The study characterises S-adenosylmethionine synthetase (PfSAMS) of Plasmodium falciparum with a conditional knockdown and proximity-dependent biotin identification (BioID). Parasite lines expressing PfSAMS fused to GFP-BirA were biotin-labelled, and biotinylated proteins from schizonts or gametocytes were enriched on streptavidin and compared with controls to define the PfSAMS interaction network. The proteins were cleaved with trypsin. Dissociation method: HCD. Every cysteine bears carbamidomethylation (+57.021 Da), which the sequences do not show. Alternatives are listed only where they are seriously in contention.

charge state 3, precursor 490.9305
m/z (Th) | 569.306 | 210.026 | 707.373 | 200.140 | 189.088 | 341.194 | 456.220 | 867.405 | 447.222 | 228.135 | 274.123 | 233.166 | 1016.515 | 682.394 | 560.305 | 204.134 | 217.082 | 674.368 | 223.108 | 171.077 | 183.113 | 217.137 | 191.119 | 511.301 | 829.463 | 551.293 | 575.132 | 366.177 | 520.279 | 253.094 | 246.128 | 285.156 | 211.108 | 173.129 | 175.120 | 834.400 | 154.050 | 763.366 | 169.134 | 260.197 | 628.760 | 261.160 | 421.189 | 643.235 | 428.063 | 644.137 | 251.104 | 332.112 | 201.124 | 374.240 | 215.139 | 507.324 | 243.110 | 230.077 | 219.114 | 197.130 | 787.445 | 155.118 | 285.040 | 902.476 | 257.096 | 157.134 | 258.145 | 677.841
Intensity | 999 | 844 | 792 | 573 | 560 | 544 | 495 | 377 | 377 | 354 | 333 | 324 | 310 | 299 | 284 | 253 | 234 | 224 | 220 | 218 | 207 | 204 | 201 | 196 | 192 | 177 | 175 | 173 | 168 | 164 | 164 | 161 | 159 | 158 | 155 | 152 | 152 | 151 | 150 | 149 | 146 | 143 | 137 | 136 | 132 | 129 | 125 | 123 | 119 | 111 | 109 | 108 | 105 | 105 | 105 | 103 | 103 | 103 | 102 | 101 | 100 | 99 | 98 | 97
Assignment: VQNINDLYHNIK
Probability: 0.99
Modifications: none
Mass error: +4.7 ppm
Bond coverage: 8 of 11
Annotated peaks:
y2	260.197
y3	374.240
y4	511.301
y5	674.368
y6	787.445
y7	902.476
y8	1016.515
b2	228.135
b5	569.306
y11-NH3^2+	677.841
b2-NH3	211.108
b5-H2O	551.293
a2	200.140
Likely co-fragmented peptide: LCFIGNEK (2+), giving b2 274.123, b3 421.189, y4 447.222, y5 560.305, y6 707.373, y7 867.405